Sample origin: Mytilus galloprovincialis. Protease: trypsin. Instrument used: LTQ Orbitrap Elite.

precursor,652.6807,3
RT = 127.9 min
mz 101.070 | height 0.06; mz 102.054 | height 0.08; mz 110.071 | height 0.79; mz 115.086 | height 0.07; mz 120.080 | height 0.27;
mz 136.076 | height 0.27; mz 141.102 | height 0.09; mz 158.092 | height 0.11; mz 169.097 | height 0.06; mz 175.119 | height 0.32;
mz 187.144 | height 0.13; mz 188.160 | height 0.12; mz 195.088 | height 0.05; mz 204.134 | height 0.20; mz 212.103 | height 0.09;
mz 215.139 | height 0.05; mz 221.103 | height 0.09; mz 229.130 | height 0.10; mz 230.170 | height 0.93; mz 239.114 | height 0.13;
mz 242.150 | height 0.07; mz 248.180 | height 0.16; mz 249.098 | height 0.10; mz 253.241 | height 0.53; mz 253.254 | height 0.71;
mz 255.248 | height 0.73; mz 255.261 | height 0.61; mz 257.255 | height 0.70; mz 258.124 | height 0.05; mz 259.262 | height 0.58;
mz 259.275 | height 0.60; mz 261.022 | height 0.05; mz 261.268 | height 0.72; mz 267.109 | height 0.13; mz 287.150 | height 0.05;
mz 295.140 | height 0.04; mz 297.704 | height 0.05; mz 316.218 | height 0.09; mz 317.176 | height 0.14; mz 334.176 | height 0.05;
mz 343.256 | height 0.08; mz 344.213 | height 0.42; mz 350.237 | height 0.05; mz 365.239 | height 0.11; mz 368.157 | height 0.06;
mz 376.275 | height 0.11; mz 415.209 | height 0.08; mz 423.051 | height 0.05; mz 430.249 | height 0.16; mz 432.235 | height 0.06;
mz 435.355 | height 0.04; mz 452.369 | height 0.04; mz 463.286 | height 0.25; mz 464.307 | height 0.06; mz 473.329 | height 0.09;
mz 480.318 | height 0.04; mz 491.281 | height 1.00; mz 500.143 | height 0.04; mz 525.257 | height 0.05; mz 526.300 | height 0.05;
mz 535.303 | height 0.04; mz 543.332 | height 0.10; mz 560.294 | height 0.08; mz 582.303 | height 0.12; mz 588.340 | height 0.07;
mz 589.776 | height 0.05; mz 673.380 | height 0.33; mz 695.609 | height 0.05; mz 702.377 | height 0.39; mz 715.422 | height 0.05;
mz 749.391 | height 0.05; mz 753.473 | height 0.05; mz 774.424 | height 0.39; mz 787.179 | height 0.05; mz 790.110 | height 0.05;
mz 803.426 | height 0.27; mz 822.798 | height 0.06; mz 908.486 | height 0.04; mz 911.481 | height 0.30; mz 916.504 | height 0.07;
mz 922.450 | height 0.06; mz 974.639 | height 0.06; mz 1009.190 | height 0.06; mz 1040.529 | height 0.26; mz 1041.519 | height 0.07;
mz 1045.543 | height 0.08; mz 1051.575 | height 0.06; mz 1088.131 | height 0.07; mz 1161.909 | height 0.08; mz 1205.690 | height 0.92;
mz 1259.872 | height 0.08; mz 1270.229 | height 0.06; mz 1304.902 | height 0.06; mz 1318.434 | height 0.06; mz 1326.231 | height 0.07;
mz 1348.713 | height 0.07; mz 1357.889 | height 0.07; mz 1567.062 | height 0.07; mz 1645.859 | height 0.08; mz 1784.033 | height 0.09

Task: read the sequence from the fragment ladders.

The precursor m/z of 652.6807 at charge 3+ translates to a neutral mass of 1955.020 Da.

y series, reading in from the C-terminus, initial value water plus a proton (19.018):
y1 175.119: +156.101 = R
y3 432.235: +257.116 = a gap that could be A + W, or E + Q
y4 560.294: +128.059 = Q
y5 673.380: +113.086 = L/I
y6 774.424: +101.044 = T
y7 911.481: +137.057 = H
y8 1040.529: +129.048 = E
MH+ - last y ion: 915.50 = a gap of unknown composition

b ladder as read from the N-terminus, with a proton (1.007) as the base:
b1 344.213: +343.206 = N with the terminal +229.16
b2 491.281: +147.068 = F
b3 588.340: +97.059 = P
b4 702.377: +114.037 = N
b5 803.426: +101.049 = T
b6 916.504: +113.078 = L/I
b7 1045.543: +129.039 = E

So far the sequence reads (tmt)-NFPNTLEHTLQ<257.116>R, with masses in place of the unread parts. Leu and Ile weigh the same, so both are written L.

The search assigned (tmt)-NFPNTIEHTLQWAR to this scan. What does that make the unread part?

257.116: WA, 257.116 by calculation
The whole peptide comes to 1955.022 Da, against 1955.020 measured.

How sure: very high, 99%
Labelled peaks:
immonium Q: 101.070
immonium E: 102.054
immonium H: 110.071
immonium F: 120.080
y1-17: 158.092
y1: 175.119
y2-17: 229.130
cleaved tag: 230.170
a1: 316.218
b1: 344.213
EHT internal: 368.157
y3-17: 415.209
y3: 432.235
a2: 463.286
b2: 491.281
y4: 560.294
b3: 588.340
y5: 673.380
b4: 702.377
y6: 774.424
b5: 803.426
y7: 911.481
b6: 916.504
y8: 1040.529
b7: 1045.543